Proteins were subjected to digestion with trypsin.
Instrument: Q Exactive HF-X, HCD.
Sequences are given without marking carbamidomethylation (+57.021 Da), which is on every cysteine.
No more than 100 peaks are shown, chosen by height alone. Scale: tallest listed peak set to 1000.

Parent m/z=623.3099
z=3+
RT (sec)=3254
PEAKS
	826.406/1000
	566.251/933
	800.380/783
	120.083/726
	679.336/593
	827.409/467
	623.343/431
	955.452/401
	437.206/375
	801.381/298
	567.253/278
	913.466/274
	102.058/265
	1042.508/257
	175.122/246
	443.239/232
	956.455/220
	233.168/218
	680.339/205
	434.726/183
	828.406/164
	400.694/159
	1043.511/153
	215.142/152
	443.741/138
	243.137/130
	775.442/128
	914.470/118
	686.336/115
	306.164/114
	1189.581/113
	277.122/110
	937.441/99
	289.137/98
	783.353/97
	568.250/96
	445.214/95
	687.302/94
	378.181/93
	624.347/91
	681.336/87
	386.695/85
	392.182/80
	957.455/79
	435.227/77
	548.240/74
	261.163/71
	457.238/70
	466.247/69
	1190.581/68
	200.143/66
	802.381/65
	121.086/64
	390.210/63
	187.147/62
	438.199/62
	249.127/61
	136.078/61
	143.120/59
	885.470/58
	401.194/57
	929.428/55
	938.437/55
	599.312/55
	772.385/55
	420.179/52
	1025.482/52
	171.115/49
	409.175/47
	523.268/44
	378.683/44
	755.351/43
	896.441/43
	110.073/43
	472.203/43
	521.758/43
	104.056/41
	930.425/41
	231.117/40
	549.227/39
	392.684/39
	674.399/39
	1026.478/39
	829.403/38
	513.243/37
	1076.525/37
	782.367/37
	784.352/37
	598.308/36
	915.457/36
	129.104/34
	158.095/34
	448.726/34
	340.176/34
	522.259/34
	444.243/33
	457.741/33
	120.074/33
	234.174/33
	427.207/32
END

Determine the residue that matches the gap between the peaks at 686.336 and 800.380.
Peak-to-peak difference 114.044; matches asparagine (N), residue mass 114.043.

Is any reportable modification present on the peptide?
None.

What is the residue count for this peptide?
A total of 15 residues.

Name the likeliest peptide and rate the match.
1) LTNHGYNIEFIEMMR [very strong]

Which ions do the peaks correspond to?
mz,ion
104.056,M immonium
110.073,H immonium
120.083,F immonium
121.086,F immonium isotope
136.078,Y immonium
158.095,y1-NH3+
175.122,y1+
187.147,a2+
215.142,b2+
233.168,internal-FI-CO
234.174,internal-FI-CO isotope
243.137,internal-IE
249.127,internal-EF-CO
261.163,internal-FI
277.122,internal-EF
289.137,y2-NH3+
306.164,y2+
340.176,y5++
390.210,internal-IEF
392.182,b7-NH3++
392.684,b7-NH3++ isotope
400.694,b7++
401.194,b7++ isotope
420.179,y3-NH3+
437.206,y3+
448.726,b8-NH3++
457.238,b8++
457.741,b8++ isotope
466.247,b4+
472.203,internal-NHGY
513.243,b9-NH3++
521.758,b9++
522.259,b9++ isotope
523.268,b5+
548.240,y4-H2O+
549.227,y4-NH3+
566.251,y4+
567.253,y4+ isotope
679.336,y5+
680.339,y5+ isotope
686.336,b6+
772.385,a7+
782.367,b7-H2O+
783.353,b7-NH3+
784.352,b7-NH3+ isotope
800.380,b7+
801.381,b7+ isotope
802.381,b7+ 2nd isotope
826.406,y6+
827.409,y6+ isotope
828.406,y6+ 2nd isotope
829.403,y6+ 3rd isotope
885.470,a8+
896.441,b8-NH3+
913.466,b8+
914.470,b8+ isotope
937.441,y7-H2O+
938.437,y7-H2O+ isotope
955.452,y7+
956.455,y7+ isotope
957.455,y7+ 2nd isotope
1025.482,b9-NH3+
1026.478,b9-NH3+ isotope
1042.508,b9+
1043.511,b9+ isotope
1189.581,b10+
1190.581,b10+ isotope

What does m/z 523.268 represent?
The signal at m/z 523.268 corresponds to b5+, namely the first 5 residues (LTNHG), charge 1+.

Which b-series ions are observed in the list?
b2, b4, b5, b6, b7, b8, b9 and b10.

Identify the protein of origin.
DNA-directed RNA polymerase subunit epsilon (rnpZA, A0A1D2KQ32, Brochothrix thermosphacta), residues 37 to 51.

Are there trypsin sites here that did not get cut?
Missed cleavages: none.